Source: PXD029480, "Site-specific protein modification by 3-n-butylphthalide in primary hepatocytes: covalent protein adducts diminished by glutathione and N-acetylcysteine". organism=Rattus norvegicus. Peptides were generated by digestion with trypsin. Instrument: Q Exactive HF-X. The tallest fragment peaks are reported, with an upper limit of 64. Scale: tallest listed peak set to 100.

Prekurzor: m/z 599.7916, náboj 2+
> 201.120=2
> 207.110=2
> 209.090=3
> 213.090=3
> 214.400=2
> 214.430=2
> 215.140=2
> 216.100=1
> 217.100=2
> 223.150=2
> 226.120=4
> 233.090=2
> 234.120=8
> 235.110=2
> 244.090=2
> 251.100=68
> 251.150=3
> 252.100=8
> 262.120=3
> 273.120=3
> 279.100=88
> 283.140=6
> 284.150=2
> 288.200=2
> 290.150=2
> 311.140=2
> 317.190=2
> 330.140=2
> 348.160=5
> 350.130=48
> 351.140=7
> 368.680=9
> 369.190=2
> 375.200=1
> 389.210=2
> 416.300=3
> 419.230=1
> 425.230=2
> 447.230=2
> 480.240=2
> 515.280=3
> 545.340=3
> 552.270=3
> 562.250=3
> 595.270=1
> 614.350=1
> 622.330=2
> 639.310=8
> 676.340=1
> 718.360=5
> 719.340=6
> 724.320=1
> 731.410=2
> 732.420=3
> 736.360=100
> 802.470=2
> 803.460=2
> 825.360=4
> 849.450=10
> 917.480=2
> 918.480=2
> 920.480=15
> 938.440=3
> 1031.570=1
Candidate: DYALPSYVDR
Reliability: 0.99
Modified residues: none | Formula: C54H79N13O18 | Calculated mass: 1197.5666 Da | Error: +1.7 ppm | Explained intensity: 74% | Cleavages seen: 7 of 9 | Protein: Cytochrome c oxidase subunit 4 isoform 1, mitochondrial (Cox4i1, P10888) | Species: Rattus norvegicus | Residues the ladder does not order: D1-Y2, D9-R10
Labelled peaks:
251.100 a2
273.120 y2-NH3
279.100 b2
290.150 y2
350.130 b3
368.680 y6++
389.210 y3
425.230 y7++
552.270 y4
562.250 internal-PSYVD
639.310 y5
718.360 y6-H2O
719.340 y6-NH3
736.360 y6
849.450 y7
920.480 y8